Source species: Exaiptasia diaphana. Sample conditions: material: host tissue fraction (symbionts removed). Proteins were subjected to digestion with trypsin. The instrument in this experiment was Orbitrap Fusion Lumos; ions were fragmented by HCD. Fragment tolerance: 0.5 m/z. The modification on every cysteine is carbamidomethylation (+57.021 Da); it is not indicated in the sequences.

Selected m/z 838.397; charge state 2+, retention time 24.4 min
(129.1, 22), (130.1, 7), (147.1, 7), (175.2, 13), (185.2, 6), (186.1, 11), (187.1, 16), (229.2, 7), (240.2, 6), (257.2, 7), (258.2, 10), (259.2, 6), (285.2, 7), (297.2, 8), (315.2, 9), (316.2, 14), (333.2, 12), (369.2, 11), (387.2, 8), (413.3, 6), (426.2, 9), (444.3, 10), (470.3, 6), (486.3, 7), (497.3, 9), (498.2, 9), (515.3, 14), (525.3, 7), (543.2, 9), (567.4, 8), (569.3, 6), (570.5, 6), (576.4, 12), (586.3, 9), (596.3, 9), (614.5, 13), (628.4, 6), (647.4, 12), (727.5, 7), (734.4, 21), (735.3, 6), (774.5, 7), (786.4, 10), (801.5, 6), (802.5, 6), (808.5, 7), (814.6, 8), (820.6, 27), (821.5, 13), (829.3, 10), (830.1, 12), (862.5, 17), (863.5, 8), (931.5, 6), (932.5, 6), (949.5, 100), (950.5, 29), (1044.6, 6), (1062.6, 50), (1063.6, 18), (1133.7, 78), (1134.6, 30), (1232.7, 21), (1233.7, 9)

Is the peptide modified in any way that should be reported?
No, none to report.

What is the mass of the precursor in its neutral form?
Multiplying (m/z − 1.00728) by 2 gives a neutral mass of 1674.779 Da.

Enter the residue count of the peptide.
A total of 18 residues.

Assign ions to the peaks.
{"y1": 175.2, "y3": 333.2, "y6": 576.4, "y7": 647.4, "y8": 734.4, "y9": 862.5, "y10": 949.5, "y11": 1062.6, "y12": 1133.7, "y12^2": 567.4, "y13": 1232.7, "y16^2": 774.5, "b2": 129.1, "b3": 186.1, "b4": 315.2, "b5": 444.3, "b6": 543.2, "b7": 614.5, "b8": 727.5, "b9": 814.6, "y2-18": 258.2, "y3-17": 316.2, "y10-18": 931.5, "y10-17": 932.5, "y11-18": 1044.6, "b4-18": 297.2, "b5-18": 426.2, "b6-18": 525.3, "b7-18": 596.3, "a6": 515.3, "a7": 586.3, "prec-18^2": 829.3, "y8+i": 735.3, "y9+i": 863.5, "y10+i": 950.5, "y11+i": 1063.6, "y12+i": 1134.6, "y13+i": 1233.7}

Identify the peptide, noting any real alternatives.
* GAGEEVAISQSAGGEGTR - very strong, 99%